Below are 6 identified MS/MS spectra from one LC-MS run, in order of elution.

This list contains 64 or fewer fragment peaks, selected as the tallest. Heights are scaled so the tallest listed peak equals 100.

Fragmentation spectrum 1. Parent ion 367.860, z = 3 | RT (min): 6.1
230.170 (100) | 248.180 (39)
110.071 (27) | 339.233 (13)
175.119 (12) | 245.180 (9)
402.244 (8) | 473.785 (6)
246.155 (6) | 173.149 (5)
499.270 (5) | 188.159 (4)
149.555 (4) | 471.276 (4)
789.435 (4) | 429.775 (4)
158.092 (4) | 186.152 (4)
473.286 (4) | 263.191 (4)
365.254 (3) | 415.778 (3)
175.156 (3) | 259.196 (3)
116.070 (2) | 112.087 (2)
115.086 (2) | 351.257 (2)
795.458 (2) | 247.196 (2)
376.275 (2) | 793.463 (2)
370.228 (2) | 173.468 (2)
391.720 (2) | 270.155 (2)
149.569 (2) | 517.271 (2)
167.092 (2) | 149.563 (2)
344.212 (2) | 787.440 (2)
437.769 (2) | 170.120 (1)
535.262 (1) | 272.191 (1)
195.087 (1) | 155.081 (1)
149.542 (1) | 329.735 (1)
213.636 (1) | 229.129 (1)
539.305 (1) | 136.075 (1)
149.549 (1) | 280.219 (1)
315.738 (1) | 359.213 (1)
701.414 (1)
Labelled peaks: 110.071 is H immonium, 112.087 is R-17 immonium, 158.092 is y1-17, 175.119 is y1, 230.170 is whole tag, 270.155 is y5^2, 370.228 is b2-64, 402.244 is y4, 499.270 is b3-64, 539.305 is y5
Putative IDs:
1. [+229.1629]-M[+15.9949]GEHGGLR | fairly high, 90%
Monoisotopic mass: 1100.5600 Da
Source protein: Protein YIP (CTHT_0044610, G0S955)
Position in protein: 69-76
Neutral mass: 1100.558 Da

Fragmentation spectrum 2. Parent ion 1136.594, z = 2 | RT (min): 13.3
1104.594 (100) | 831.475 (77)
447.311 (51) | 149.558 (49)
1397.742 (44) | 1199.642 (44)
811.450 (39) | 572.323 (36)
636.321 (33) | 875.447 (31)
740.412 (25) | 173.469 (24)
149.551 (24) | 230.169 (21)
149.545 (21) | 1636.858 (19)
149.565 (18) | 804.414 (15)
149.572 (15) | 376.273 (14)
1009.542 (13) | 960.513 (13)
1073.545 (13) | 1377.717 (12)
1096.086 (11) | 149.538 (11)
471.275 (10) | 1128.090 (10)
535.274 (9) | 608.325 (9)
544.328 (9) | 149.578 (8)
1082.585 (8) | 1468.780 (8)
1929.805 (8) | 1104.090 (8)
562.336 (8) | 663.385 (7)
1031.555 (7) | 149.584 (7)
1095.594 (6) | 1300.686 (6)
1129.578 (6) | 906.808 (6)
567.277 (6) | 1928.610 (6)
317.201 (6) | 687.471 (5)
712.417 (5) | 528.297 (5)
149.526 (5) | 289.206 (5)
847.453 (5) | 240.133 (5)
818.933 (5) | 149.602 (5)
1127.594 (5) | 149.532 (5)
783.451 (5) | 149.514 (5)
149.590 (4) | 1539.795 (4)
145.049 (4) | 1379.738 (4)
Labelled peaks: 230.169 is whole tag, 240.133 is int(PAA), 289.206 is a1, 317.201 is b1, 376.273 is y1, 447.311 is y2, 471.275 is b3-64, 535.274 is b3, 544.328 is y3-18, 562.336 is y3, 567.277 is int(PTPAAE), 572.323 is b4-64, 608.325 is a4, 636.321 is b4, 663.385 is y4, 740.412 is b6-64, 804.414 is b6, 811.450 is b7-64, 818.933 is y15^2, 831.475 is y6, 847.453 is a7, 875.447 is b7, 960.513 is y7, 1009.542 is b9-64, 1031.555 is y8, 1073.545 is b9, 1104.594 is parent-64^2, 1127.594 is parent-18^2, 1128.090 is parent-17^2, 1199.642 is y10, 1300.686 is y11, 1377.717 is b13-64, 1379.738 is y12-18, 1397.742 is y12, 1468.780 is y13, 1636.858 is y15
Putative IDs:
1. [+229.1629]-SM[+15.9949]ATPAAPTPAAEPATDAK[+229.1629] | high, 99%
Monoisotopic mass: 2271.1822 Da
Source protein: Putative high mobility group protein (CTHT_0060550, G0SF24)
Position in protein: 306-324
Neutral mass: 2271.173 Da

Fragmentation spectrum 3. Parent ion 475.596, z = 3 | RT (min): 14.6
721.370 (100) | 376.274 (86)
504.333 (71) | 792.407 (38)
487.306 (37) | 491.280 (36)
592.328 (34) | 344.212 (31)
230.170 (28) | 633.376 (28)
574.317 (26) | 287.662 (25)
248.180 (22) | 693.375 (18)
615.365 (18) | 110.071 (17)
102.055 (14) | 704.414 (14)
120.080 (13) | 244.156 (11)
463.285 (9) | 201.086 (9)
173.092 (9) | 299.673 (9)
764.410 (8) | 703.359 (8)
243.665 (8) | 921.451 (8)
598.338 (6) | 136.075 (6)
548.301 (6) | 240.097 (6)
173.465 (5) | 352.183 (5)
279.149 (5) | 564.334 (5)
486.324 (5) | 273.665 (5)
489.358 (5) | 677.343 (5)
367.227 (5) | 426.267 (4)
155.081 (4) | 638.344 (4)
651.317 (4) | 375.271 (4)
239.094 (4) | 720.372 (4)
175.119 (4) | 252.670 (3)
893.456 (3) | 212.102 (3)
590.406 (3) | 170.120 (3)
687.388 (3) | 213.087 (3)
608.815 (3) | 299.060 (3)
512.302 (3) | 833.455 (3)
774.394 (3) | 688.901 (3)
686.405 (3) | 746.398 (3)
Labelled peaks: 102.055 is E immonium, 120.080 is F immonium, 173.092 is int(EA-28), 201.086 is int(EA), 230.170 is whole tag, 244.156 is y2-17^2, 252.670 is y2^2, 344.212 is b1, 376.274 is y1, 463.285 is a2, 486.324 is y2-18, 487.306 is y2-17, 491.280 is b2, 504.333 is y2, 564.334 is a3, 574.317 is b3-18, 592.328 is b3, 615.365 is y3-18, 633.376 is y3, 686.405 is y4-18, 687.388 is y4-17, 693.375 is a4, 703.359 is b4-18, 704.414 is y4, 721.370 is b4, 764.410 is a5, 774.394 is b5-18, 792.407 is b5, 833.455 is y5, 893.456 is a6, 921.451 is b6
Putative IDs:
1. [+229.1629]-NFTEAEQK[+229.1629] | high, 99%
Monoisotopic mass: 1423.7713 Da
Source protein: Fatty acid synthase subunit alpha (CTHT_0037740, G0S866)
Position in protein: 1766-1773
Neutral mass: 1423.766 Da

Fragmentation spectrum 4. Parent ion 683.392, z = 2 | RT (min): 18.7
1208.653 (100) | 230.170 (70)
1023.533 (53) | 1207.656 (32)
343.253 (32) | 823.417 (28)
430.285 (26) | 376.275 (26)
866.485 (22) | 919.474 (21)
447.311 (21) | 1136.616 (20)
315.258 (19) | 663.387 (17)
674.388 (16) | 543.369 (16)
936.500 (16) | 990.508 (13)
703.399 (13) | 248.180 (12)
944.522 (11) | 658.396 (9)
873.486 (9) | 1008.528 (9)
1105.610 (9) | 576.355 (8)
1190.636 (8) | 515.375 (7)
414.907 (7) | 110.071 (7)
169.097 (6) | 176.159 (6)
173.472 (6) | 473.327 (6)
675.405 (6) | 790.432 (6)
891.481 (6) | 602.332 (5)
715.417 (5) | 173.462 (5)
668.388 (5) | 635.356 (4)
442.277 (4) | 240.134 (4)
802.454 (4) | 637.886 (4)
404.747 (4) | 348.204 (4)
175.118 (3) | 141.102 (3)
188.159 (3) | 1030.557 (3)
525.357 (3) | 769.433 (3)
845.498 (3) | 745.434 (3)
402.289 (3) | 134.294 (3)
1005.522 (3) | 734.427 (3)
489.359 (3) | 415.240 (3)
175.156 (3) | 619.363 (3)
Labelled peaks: 230.170 is whole tag, 315.258 is a1, 343.253 is b1, 376.275 is y1, 402.289 is a2, 430.285 is b2, 447.311 is y2, 515.375 is a3, 525.357 is b3-18, 543.369 is b3, 576.355 is y3, 663.387 is y4, 674.388 is parent-18^2, 675.405 is a4, 703.399 is b4, 790.432 is b5, 823.417 is y5, 891.481 is a6, 919.474 is b6, 936.500 is y6, 990.508 is b7, 1005.522 is y7-18, 1023.533 is y7
Putative IDs:
1. [+229.1629]-LSLC[+57.0215]SEAK[+229.1629] | high, 99%
Monoisotopic mass: 1364.7739 Da
Source protein: Uncharacterized protein (CTHT_0040250, G0S8T3)
Position in protein: 178-185
Neutral mass: 1364.769 Da

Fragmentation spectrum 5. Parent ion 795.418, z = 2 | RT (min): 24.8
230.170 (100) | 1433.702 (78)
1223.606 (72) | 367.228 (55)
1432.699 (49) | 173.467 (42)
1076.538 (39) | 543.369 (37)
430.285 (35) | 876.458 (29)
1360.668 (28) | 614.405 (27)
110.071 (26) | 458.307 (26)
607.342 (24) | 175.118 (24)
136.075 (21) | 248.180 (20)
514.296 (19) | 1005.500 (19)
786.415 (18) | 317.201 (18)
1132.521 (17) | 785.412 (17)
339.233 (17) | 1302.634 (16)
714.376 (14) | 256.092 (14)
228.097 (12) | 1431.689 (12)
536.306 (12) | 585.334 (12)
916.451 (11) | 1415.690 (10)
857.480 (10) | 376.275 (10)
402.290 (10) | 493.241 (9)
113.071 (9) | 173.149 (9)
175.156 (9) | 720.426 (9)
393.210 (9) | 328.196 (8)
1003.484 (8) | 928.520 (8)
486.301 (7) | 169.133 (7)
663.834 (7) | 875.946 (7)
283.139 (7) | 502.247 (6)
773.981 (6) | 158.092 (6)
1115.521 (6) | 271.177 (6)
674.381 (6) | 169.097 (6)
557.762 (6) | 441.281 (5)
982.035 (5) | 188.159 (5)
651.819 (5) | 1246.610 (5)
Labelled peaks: 110.071 is H immonium, 158.092 is y1-17, 175.118 is y1, 230.170 is whole tag, 271.177 is y2-17, 328.196 is y3-17, 339.233 is a1, 367.228 is b1, 441.281 is y4-17, 458.307 is y4, 486.301 is a2, 493.241 is b7-18^2, 502.247 is b7^2, 514.296 is b2, 557.762 is b8-18^2, 585.334 is b3, 651.819 is b10^2, 674.381 is y6, 714.376 is b4, 785.412 is b5, 786.415 is parent-18^2, 876.458 is y8, 916.451 is b6, 1003.484 is b7, 1005.500 is y9, 1076.538 is y10, 1132.521 is b8, 1223.606 is y11, 1302.634 is b10
Putative IDs:
1. [+229.1629]-HFAEAMSELGIR | high, 99%
Monoisotopic mass: 1588.8235 Da
Source protein: Thiosulfate sulfurtransferase-like protein (CTHT_0048050, G0SAW7)
Position in protein: 127-138
Neutral mass: 1588.821 Da

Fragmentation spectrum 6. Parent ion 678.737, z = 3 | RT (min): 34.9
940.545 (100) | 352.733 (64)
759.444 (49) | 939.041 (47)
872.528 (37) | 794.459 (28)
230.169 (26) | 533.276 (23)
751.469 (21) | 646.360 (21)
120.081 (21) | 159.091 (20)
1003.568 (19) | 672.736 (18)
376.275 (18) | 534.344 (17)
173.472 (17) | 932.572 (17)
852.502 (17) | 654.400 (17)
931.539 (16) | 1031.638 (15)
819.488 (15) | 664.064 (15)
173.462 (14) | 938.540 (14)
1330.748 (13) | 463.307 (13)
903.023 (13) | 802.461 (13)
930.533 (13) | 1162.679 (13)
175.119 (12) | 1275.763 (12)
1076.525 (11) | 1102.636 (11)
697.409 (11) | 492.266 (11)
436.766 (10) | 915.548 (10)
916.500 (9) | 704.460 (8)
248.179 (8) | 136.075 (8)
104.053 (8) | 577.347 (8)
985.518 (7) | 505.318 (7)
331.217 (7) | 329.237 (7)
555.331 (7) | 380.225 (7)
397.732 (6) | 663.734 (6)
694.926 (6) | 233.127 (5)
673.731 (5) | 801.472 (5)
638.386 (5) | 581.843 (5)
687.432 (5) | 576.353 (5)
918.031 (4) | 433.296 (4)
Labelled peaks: 104.053 is M immonium, 175.119 is y1, 230.169 is whole tag, 331.217 is b1, 352.733 is y4^2, 533.276 is b3, 581.843 is y8^2, 638.386 is y9^2, 646.360 is b4, 672.736 is parent-18^3, 687.432 is y4-17, 694.926 is y10^2, 704.460 is y4, 751.469 is y11^2, 759.444 is b5, 801.472 is y5-18, 802.461 is y5-17, 819.488 is y5, 852.502 is y13^2, 872.528 is b6, 915.548 is y6-17, 932.572 is y6, 1003.568 is b7, 1031.638 is y7, 1102.636 is b8, 1162.679 is y8, 1275.763 is y9, 1330.748 is b10
Putative IDs:
1. [+229.1629]-TSDLILMVLDATK[+229.1629]R | high, 99%
Monoisotopic mass: 2033.1960 Da
Source protein: Putative GTP-binding protein (CTHT_0028660, G0S7S6)
Position in protein: 141-154
Neutral mass: 2033.189 Da

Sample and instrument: The sample was obtained from Thermochaetoides thermophila. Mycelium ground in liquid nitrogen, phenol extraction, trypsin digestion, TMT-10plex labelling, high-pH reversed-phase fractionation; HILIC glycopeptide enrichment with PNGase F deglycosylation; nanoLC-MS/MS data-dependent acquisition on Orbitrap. Conditions of this sample: strain: CGMCC 3.17990; material: mycelium; medium: CCM medium; time: 3 days growth; temperature: 30, 50 and 55 °C mixed in one TMT set; fraction: 9. Protease used: trypsin. The measurements used Q Exactive Plus as the mass spectrometer and HCD for fragmentation.